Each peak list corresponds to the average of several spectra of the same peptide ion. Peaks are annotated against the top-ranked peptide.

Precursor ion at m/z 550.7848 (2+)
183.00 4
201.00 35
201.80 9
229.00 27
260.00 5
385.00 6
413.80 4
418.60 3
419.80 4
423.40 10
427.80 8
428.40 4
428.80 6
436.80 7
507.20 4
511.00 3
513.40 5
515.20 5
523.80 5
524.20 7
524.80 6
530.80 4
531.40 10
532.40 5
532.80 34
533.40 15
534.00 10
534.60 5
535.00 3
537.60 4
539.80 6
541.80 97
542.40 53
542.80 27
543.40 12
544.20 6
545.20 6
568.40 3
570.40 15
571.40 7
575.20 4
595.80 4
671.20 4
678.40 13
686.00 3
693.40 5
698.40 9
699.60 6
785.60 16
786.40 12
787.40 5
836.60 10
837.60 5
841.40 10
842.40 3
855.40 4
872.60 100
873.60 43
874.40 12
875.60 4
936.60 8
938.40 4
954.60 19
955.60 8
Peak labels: {"423.40": "y3+", "436.80": "y7++", "513.40": "b5-H2O+", "531.40": "b5+", "541.80": "p-H2O++", "570.40": "y4+", "571.40": "y4+ M+1", "678.40": "b6+", "698.40": "y5+", "699.60": "y5+ M+1", "785.60": "y6+", "841.40": "b7+", "842.40": "b7+ M+1", "872.60": "y7+", "873.60": "y7+ M+1", "936.60": "b8-H2O+", "954.60": "b8+", "955.60": "b8+ M+1"}
ID: DLSSQFYLK (secure)
Calculated monoisotopic mass: 1099.5550 Da | Order taken from the database: D1-L2

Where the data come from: The specimen is from Danio rerio. These are CID spectra. Low-resolution MS/MS; allow 0.5 m/z on fragment masses.